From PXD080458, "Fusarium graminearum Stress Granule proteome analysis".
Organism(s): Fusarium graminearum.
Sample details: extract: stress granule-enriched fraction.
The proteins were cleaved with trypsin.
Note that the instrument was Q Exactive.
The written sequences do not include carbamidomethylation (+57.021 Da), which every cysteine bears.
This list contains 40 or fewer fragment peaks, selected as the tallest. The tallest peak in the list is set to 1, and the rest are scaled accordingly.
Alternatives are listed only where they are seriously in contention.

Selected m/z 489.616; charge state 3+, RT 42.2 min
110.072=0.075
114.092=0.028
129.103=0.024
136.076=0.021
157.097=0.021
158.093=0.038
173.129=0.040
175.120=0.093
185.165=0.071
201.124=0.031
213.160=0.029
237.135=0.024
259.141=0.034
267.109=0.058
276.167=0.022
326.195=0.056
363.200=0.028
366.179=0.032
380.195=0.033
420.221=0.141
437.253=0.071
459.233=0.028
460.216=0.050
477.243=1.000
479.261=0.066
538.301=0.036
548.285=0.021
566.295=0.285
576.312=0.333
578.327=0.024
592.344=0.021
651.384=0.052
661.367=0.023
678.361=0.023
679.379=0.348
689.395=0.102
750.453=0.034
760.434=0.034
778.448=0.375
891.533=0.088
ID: SLVHEIVLVGGSTR
Estimated confidence: 99%
PTMs: none | Formula: C64H111N19O20 | Matched intensity: 96% | Bond coverage: 11 of 13 | Source protein: Uncharacterized protein (FUG_LOCUS258077, A0A2H3HNI4) | Location: 327-340 | Protein's organism: Gibberella zeae | Stretches of unproven order: S1-L2, V3-H4
Interpreted peaks: 175.120 -> y1 | 276.167 -> y2 | 363.200 -> y3 | 420.221 -> y4 | 477.243 -> y5 | 576.312 -> y6 | 689.395 -> y7 | 201.124 -> b2 | 437.253 -> b4 | 566.295 -> b5 | 679.379 -> b6 | 778.448 -> b7 | 891.533 -> b8 | 158.093 -> y1-NH3 | 259.141 -> y2-NH3 | 459.233 -> y5-H2O | 460.216 -> y5-NH3 | 548.285 -> b5-H2O | 661.367 -> b6-H2O | 760.434 -> b7-H2O | 173.129 -> a2 | 538.301 -> a5 | 651.384 -> a6 | 750.453 -> a7 | 129.103 -> int VG-CO | 157.097 -> int VG | 185.165 -> int LV-CO | 213.160 -> int LV | 237.135 -> int VH | 267.109 -> int HE | 366.179 -> int VHE | 380.195 -> int HEI | 479.261 -> int LVHE | 110.072 -> immonium H